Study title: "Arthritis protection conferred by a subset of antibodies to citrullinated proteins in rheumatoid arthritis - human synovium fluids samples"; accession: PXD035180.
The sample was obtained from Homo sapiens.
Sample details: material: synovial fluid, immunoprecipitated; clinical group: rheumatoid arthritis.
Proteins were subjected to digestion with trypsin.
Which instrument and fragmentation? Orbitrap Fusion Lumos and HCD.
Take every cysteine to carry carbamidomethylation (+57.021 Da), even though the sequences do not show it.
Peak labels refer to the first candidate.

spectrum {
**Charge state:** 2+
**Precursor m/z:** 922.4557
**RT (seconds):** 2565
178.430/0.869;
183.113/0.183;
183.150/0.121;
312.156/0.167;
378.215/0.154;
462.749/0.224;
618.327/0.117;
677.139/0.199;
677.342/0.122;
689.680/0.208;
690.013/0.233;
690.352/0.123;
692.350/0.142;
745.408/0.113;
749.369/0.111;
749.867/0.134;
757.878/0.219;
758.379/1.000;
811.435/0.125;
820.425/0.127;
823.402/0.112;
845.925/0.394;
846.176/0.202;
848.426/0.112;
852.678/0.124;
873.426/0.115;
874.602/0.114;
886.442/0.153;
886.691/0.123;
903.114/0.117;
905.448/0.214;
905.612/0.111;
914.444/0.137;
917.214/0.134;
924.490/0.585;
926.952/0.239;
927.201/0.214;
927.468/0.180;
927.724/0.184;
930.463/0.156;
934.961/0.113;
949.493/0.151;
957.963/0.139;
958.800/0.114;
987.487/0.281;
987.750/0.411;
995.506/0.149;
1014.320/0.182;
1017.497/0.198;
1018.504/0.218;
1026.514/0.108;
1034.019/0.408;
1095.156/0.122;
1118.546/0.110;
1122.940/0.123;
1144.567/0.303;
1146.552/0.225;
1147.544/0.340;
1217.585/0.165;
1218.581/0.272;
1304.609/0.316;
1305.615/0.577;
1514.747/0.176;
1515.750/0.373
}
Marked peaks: 930.46 is y8, 1017.50 is y9, 1146.55 is y10, 1217.59 is y11, 1304.61 is y12, 1514.75 is y14, 757.88 is y14 2+, 914.44 is b9, 749.37 is y14-NH3 2+, 183.11 is b2-H2O, 312.16 is b3-H2O, 749.87 is y14-NH3 2+ isotope, 1018.50 is y9 isotope
Peptide call: VTEPISAESGEQVERVN, probability 90%
Mods: none; Error: +0.5 ppm; Bond coverage: 6 of 16; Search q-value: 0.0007; From protein: Apolipoprotein L1 (APOL1, O14791); Residues: 306-322; Taxon: Homo sapiens; Precursor neutral mass: 1842.897 Da; Cleavage: one end was not made by the enzyme; Residues whose order the peaks leave open: V1-E3, P4-I5, G10-N17